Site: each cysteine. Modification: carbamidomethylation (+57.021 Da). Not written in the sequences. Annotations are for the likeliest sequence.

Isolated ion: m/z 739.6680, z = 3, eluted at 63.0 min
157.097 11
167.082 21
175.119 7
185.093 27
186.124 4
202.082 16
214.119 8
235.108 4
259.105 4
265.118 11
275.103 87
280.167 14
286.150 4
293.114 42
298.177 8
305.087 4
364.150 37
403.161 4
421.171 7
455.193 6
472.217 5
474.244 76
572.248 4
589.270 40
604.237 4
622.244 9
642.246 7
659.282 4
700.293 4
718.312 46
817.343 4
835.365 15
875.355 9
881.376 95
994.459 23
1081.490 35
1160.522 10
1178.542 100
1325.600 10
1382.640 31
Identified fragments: 175.119 -> y1 +R; 474.244 -> y4 +GNQ; 589.270 -> y5 +D; 718.312 -> y6 +E; 881.376 -> y7 +Y; 994.459 -> y8 +I; 1081.490 -> y9 +S; 1178.542 -> y10 +P; 1325.600 -> y11 +F; 1382.640 -> y12 +G; 293.114 -> b2 +(+42.01)-SY; 364.150 -> b3 +A; 421.171 -> b4 +G; 622.244 -> b6 +NS; 835.365 -> b8 +NV; 286.150 -> y2-NH3; 572.248 -> y5-NH3; 700.293 -> y6-H2O; 1160.522 -> y10-H2O; 275.103 -> b2-H2O; 403.161 -> b4-H2O; 604.237 -> b6-H2O; 817.343 -> b8-H2O; 875.355 -> b9-NH3; 265.118 -> a2; 157.097 -> VG internal; 167.082 -> PS-H2O internal; 185.093 -> PS internal; 186.124 -> NV-CO internal; 202.082 -> NS internal; 214.119 -> NV internal; 235.108 -> YA internal; 259.105 -> GNS internal; 280.167 -> PSI-H2O internal; 298.177 -> PSI internal
ID: (+42.01)-SYAGNSNVGFPSIYEDGNQR
Conf.: 99%
PTMs: acetylation on the N-terminus; Share of listed intensity explained: 97%; Bonds covered: 14 of 19; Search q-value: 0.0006; Species: Sordaria macrospora; Order not shown by the fragments: S1-Y2, N5-S6, N7-V8, G17-Q19

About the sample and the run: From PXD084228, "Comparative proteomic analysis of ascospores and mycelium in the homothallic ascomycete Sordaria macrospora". Organism: Sordaria macrospora. Digested with trypsin. Instrument: Q Exactive HF, HCD.